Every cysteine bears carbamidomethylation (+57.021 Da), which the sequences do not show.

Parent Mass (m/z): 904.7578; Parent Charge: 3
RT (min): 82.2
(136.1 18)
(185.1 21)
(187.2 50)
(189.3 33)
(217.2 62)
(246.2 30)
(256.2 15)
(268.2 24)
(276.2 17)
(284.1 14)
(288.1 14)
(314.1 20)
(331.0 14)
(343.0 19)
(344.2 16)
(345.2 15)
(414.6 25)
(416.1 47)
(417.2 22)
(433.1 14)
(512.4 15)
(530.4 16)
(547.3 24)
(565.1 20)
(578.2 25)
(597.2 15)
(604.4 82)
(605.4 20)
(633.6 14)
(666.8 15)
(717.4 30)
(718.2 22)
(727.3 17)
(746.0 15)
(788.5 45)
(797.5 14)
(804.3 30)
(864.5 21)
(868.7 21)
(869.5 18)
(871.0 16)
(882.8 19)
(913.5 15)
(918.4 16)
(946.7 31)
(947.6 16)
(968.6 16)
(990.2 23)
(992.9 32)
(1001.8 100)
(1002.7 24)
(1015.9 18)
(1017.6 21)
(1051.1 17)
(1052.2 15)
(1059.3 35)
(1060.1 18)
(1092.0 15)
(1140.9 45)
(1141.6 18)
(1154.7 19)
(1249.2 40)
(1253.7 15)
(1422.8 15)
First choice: SESEYDPFGAAHSSTSISAALGMAVAR (0.99)
Modifications: none | Monoisotopic mass: 2711.2497 Da | Mass error: +0.7 ppm | Matched intensity: 46% | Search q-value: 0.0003 | From protein: 1-deoxy-D-xylulose-5-phosphate synthase (dxs, A0A2N9ATQ0) | Position in protein: 112-138 | Species: Methylorubrum extorquens
Labelled peaks: 1001.8 (y(21)++), 604.4 (y(6)), 217.2 (b(2)), 416.1 (y(4)), 788.5 (y(8)), 1140.9 (y(23)++), 1059.3 (y(22)++), 189.3 (a(2)), 946.7 (y(10)), 246.2 (y(2)), 717.4 (y(7)), 578.2 (b(5)-H2O), 547.3 (y(5)), 605.4 (y(6) M+1), 1154.7 (b(11)), 136.1 (Imm-Y), 276.2 (a(3)), 947.6 (y(10) M+1), 918.4 (b(18)-H2O++), 530.4 (y(11)++ or y(5)-NH3), 433.1 (b(4))

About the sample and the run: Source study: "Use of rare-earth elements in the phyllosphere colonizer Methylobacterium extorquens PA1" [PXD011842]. The sample originates from Methylorubrum extorquens PA1. Protein cleavage by trypsin. Run on Orbitrap Fusion, fragmented with HCD. Fragment m/z values are accurate only to about 0.5.